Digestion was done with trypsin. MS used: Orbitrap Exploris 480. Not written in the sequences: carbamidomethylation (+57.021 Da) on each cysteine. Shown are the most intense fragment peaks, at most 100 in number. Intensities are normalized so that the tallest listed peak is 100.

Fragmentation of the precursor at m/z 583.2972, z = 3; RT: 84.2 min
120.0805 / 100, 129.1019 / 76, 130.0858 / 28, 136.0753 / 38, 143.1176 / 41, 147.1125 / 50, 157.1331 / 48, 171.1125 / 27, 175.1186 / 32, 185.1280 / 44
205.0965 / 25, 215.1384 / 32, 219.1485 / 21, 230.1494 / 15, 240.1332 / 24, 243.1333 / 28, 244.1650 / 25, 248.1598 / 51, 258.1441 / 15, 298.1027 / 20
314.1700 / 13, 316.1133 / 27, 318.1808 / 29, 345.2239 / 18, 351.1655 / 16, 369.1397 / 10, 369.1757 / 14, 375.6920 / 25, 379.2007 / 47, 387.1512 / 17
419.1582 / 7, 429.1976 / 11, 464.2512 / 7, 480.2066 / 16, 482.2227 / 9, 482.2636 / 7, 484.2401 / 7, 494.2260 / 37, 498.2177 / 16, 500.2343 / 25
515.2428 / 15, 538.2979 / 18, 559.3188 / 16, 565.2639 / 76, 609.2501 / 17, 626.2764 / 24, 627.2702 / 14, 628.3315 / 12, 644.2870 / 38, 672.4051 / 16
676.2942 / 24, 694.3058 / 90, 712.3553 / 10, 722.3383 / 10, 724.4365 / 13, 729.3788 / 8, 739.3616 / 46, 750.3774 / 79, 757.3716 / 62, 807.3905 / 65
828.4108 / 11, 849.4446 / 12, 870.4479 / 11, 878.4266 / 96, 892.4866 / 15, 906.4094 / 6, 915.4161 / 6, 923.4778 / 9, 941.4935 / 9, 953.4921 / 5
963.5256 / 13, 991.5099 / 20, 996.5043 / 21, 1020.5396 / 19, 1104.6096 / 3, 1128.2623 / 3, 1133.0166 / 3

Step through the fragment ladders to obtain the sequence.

Taking the precursor at m/z 583.2972 with its charge of 3+, we get a neutral mass of 1746.870 Da.

y ladder, starting at 19.018 for water plus a proton, read from the C-terminus:
y1 147.1125: +128.0947 = K
y2 248.1598: +101.0473 = T
y3 379.2007: +131.0409 = M
y4 494.2260: +115.0253 = D
y5 565.2639: +71.0379 = A
y6 694.3058: +129.0419 = E
y7 807.3905: +113.0847 = L/I
y8 878.4266: +71.0361 = A
y9 991.5099: +113.0833 = L/I
MH+ exceeds the last y ion by 756.37, corresponding to an unread stretch

The b series is read from the N-terminus and starts from a proton (1.007):
b2 258.1441: +257.1368 = a gap, perhaps E + K, or R + T
b(n) 644.2870: +386.1429 = an unread stretch
b(n) 757.3716: +113.0846 = L/I
b(n) 870.4479: +113.0763 = L/I
b(n) 941.4935: +71.0456 = A

Combined: <gap 257.1368><gap 386.1429>LLALEADMTK. These steps give only the mass of each gap. Any L could be I.

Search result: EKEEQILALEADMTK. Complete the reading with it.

257.1368 = EK (calculated 257.138)
386.1429 = EEQ (calculated 386.144)
Peptide mass: 1746.871 Da (calculated).

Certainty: 99%
Ions assigned: 147.1125: y1; 248.1598: y2; 379.2007: y3; 494.2260: y4; 565.2639: y5; 694.3058: y6; 807.3905: y7; 878.4266: y8; 991.5099: y9; 258.1441: b2; 644.2870: b5; 757.3716: b6; 870.4479: b7; 941.4935: b8; 129.1019: y1-H2O; 130.0858: y1-NH3; 676.2942: y6-H2O; 240.1332: b2-H2O; 369.1757: b3-H2O; 498.2177: b4-H2O; 626.2764: b5-H2O; 739.3616: b6-H2O; 923.4778: b8-H2O; 230.1494: a2; 729.3788: a6; 157.1331: int LA-CO; 185.1280: int LA; 215.1384: int LE-CO; 243.1333: int LE; 298.1027: int EAD-H2O; 314.1700: int ALE; 316.1133: int EAD; 369.1397: int EEQ-H2O; 387.1512: int EEQ; 419.1582: int ADMT; 429.1976: int LEAD; 500.2343: int EEQI; 515.2428: int KEEQ